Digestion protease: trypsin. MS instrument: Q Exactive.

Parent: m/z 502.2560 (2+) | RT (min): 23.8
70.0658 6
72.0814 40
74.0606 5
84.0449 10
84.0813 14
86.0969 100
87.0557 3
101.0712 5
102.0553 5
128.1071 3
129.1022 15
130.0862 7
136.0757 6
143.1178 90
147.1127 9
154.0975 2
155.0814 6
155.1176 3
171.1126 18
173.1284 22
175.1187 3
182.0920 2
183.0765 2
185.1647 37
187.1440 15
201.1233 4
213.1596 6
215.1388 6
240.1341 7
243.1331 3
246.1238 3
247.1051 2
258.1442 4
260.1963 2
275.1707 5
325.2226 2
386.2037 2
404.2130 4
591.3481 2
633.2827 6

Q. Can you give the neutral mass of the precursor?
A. In daltons, 1002.497, from (m/z − 1.00728) × 2.

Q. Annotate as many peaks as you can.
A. y(1) +K at 147.11 | y(3) +GA at 275.17 | y(4) +E at 404.21 | y(6) +ND at 633.28 | b(2) +GL at 171.11 | b(3) +S at 258.14 | y(1)-H2O at 129.10 | y(1)-NH3 at 130.09 | y(2)-NH3 at 201.12 | y(4)-H2O at 386.20 | b(3)-H2O at 240.13 | a(2) at 143.12 | imm(E-H2O) at 84.04 | imm(K-NH3) at 84.08 | imm(L/I) at 86.10 | imm(N) at 87.06 | imm(E) at 102.06

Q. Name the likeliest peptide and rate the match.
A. GLSLNDEGAK
P(correct): 0.99

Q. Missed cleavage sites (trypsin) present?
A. No.

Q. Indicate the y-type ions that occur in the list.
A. y1, y3, y4 and y6.